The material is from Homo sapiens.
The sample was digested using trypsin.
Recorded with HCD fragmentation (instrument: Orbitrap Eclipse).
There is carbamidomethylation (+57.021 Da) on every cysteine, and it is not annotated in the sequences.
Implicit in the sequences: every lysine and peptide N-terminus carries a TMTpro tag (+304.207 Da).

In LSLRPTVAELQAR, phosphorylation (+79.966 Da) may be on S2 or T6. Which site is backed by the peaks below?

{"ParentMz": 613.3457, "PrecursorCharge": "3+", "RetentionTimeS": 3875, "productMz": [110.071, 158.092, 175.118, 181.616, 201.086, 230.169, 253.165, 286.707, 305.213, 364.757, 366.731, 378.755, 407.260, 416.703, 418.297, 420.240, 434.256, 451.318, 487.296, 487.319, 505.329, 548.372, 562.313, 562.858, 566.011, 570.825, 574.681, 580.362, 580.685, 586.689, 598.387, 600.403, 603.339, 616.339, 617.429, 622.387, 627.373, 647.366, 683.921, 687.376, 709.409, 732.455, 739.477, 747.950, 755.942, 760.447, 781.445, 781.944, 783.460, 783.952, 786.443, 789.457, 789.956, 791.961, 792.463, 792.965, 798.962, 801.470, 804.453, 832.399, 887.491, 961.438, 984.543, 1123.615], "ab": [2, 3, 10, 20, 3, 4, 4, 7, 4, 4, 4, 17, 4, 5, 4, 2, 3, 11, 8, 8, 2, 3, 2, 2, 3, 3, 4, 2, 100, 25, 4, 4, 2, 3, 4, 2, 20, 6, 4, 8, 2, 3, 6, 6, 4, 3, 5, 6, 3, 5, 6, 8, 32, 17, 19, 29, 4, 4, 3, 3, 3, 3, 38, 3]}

The answer is S2, corresponding to LS[Phospho]LRPTVAELQAR. y10(2+) at 570.825, y8 at 887.491 and y9 at 984.543 will fit S2 but will not fit T6.

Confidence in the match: confident
Peaks accounted for:
158.092	y1-NH3
175.118	y1
201.086	internal-AE
305.213	intact tag
378.755	b4-H3PO4(2+)
418.297	b1
487.296	y4
487.319	b2-H3PO4
562.313	y10-NH3(2+)
562.858	b8-H3PO4(2+)
570.825	y10(2+)
580.685	p-H3PO4(3+)
600.403	b3-H3PO4
616.339	y5
627.373	y11(2+)
683.921	b10-H3PO4(2+)
687.376	y6
747.950	b11-H3PO4(2+)
783.460	b12-H3PO4(2+)
786.443	y7
887.491	y8
984.543	y9
1123.615	y10-NH3